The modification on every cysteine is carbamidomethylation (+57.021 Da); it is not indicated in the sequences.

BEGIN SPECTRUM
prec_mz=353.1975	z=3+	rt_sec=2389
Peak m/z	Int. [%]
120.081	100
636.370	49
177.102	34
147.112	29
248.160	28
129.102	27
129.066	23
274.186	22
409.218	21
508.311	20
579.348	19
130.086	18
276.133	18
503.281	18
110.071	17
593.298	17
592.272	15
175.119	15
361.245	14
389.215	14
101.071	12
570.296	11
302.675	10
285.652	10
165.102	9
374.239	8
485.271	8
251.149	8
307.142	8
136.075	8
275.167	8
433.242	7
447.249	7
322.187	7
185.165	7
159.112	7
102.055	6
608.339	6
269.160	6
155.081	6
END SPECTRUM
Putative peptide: QFITHGLNK - 55%
Neutral mass: 1056.571 Da
Assignments: 101.071 is a1; 110.071 is H immonium; 120.081 is F immonium; 129.102 is y1-H2O; 130.086 is y1-NH3; 147.112 is y1; 276.133 is b2; 374.239 is y3; 389.215 is b3; 409.218 is internal-ITHG

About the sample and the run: Cleavage enzyme: trypsin. Tandem mass spectra were obtained by HCD.